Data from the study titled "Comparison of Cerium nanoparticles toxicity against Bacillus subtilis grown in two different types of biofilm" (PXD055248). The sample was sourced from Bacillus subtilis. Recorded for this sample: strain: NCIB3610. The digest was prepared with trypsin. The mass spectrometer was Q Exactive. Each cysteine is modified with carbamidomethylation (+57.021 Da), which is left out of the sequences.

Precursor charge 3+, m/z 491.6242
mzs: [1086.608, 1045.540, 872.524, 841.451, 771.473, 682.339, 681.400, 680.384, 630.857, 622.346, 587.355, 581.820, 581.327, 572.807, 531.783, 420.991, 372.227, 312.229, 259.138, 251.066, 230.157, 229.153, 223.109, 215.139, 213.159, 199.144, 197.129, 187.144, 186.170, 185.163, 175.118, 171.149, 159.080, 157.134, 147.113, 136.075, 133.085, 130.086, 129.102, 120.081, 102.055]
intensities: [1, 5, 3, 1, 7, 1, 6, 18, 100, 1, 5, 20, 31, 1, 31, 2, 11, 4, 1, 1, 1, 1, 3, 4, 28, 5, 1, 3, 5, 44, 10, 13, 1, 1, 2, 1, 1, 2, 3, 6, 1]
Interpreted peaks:
* 175.12 = y(1)
* 587.36 = y(5)
* 372.23 = y(6)^2
* 531.78 = y(9)^2
* 581.33 = y(10)^2
* 630.86 = y(11)^2
* 680.38 = y(12)^2
* 213.16 = b(2)
* 312.23 = b(3)
* 259.14 = y(2)-NH3
* 841.45 = y(7)-NH3
* 1045.54 = y(9)-NH3
* 572.81 = y(10)-NH3^2
* 622.35 = y(11)-NH3^2
* 185.16 = a(2)
* 171.15 = internal VV-CO
* 187.14 = internal TI-CO
* 197.13 = internal TI-H2O
* 199.14 = internal VV
* 215.14 = internal TI
* 120.08 = immonium F
Sequence: IVVVGFDRPTITR - very high
Chemical formula: C67H113N19O18
Monoisotopic mass: 1471.8511 Da
Mass error: -0.2 ppm
Cleavages seen: 7 of 12
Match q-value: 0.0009
From protein: Uncharacterized metal-dependent hydrolase YabD (yabD, P37545)
Position in protein: 33-45
Organism: Bacillus subtilis
Residues whose order the peaks leave open: G5-D7, P9-T12